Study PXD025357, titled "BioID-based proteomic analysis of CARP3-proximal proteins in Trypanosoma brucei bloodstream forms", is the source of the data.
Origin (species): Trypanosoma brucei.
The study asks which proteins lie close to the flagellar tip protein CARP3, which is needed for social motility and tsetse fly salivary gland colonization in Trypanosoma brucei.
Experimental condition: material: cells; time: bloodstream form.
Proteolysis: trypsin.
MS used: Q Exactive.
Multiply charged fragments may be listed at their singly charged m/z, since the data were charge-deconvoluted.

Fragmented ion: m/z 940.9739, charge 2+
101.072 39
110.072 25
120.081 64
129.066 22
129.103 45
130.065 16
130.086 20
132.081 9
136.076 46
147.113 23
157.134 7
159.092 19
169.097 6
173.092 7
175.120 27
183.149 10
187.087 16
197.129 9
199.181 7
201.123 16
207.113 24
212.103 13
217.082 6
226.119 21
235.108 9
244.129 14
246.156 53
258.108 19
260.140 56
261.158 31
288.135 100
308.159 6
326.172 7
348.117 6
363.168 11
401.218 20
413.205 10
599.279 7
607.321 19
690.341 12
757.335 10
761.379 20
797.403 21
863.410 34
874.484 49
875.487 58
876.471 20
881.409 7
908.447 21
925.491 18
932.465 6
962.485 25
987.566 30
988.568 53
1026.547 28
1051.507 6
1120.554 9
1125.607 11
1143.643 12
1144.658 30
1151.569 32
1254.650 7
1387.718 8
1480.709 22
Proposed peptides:
1. TWLSEIDKFASENVNK (prob. 99%)
Molecular formula: C84H129N21O28; Calculated mass: 1879.9316 Da; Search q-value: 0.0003; Protein: Small GTP-binding protein Rab1, putative (Tb08.12O16.530, D6XMQ7); Neutral mass: 1879.933 Da
Labelled peaks: y1 at 147.113 | y2 at 261.158 | y6 at 690.341 | y7 at 761.379 | y8 at 908.447 | y10 at 1151.569 | y14^2 at 797.403 | b2 at 288.135 | b3 at 401.218 | y1-H2O at 129.103 | y1-NH3 at 130.086 | y2-NH3 at 244.129 | b5-H2O at 599.279 | a2 at 260.140 | precursor-NH3^2 at 932.465 | immonium F at 120.081 | immonium W at 159.092